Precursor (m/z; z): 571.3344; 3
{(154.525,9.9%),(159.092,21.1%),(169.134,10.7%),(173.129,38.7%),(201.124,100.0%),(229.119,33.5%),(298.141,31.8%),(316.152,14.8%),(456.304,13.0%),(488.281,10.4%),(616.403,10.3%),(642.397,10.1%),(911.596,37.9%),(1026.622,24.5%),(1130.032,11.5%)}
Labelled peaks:
a2	201.12
b2	229.12
b3-H2O	298.14
b3	316.15
y8++	456.30
y5	616.40
y8	911.60
y9	1026.62
Candidate: DLSIGSIDPVVVELKK
Posterior probability: 0.90
Mods: none
Chemical formula: C77H134N18O25
Precursor error: +2.7 ppm
Bonds covered: 5 of 15
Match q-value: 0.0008
Neutral mass: 1710.981 Da
Order taken from the database: D1-L2, I4-I7, P9-V11, V12-K16

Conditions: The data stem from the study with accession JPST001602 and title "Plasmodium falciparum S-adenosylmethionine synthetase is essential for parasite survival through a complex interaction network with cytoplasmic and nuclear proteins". Experimental condition: organism: Plasmodium falciparum; strain: NF54; extract: streptavidin pull-down of biotinylated proteins; method: nanoLC-MS/MS Orbitrap Exploris 480 DDA positive mode. The sample was digested using trypsin. Fragmentation used: HCD.